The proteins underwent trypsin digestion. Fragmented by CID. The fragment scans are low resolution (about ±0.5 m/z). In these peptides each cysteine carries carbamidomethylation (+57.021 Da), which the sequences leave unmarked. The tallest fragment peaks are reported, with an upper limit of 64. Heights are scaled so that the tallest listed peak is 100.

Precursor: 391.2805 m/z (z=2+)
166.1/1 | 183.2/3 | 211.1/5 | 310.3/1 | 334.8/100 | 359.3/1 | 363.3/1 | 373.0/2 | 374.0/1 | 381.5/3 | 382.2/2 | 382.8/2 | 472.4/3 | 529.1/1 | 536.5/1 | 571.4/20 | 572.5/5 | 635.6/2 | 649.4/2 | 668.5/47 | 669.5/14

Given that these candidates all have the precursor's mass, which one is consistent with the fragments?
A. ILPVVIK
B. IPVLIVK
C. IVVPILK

B
Matched ions (b and y): 4 for A, 9 for B and 4 for C.

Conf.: 0.99
Peak labels: 334.8 -> y6++, 668.5 -> y6, 571.4 -> y5, 669.5 -> y6 isotope, 211.1 -> b2, 572.5 -> y5 isotope, 183.2 -> a2, 472.4 -> y4, 382.2 -> p-H2O++, 359.3 -> y3